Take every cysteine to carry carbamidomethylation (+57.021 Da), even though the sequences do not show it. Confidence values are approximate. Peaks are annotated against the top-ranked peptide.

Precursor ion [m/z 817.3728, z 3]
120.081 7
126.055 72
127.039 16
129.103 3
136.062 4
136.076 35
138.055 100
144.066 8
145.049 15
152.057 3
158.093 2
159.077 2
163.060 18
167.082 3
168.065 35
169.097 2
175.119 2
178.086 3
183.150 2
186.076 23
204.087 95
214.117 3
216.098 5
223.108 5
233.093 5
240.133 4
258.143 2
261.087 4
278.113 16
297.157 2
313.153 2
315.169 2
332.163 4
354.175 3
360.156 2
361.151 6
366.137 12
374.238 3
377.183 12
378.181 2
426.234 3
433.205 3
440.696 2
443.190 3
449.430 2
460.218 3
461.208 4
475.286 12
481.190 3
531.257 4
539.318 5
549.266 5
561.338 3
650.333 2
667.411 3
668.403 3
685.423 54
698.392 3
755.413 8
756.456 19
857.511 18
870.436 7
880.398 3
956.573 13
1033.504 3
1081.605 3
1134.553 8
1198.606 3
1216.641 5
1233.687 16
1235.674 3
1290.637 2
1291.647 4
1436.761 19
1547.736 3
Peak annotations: y(3) +NLK = 374.238; y(4) +T = 475.286; y(6) +PI = 685.423; y(7) +A = 756.456; y(8) +T = 857.511; y(9) +V = 956.573; b(2) +YN = 278.113; b(3) +V = 377.183; b(5) +TA = 549.266; y(1)-H2O = 129.103; y(6)-H2O = 667.411; y(6)-NH3 = 668.403; b(2)-NH3 = 261.087; b(3)-NH3 = 360.156; b(4)-H2O = 460.218; b(5)-H2O = 531.257; oxonium HexNAc fragment = 138.055; oxonium HexNAc fragment = 144.066; oxonium HexNAc-2H2O = 168.065; oxonium HexNAc-H2O = 186.076; oxonium HexNAc = 204.087; oxonium HexHexNAc = 366.137; Y0 = 1233.687; Y1 = 1436.761; internal AP = 169.097; internal NV = 214.117; internal TN = 216.098; internal PITN = 426.234; internal PITNL = 539.318; immonium Y = 136.076
Possible identities:
1) YN[+1216.4229]VTAPITNLK | fairly confident, 90%
Mass error: -1.1 ppm
Share of listed intensity explained: 67%
Bond coverage: 6 of 10
Stretches of unproven order: Y1-N2, P6-I7, N9-K11

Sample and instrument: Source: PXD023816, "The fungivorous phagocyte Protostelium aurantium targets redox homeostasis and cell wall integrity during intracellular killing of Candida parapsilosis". Species in the dataset: Lodderomyces parapsilosis and Planoprotostelium fungivorum. Proteins were cut into peptides with trypsin. Instrument used: Q Exactive HF.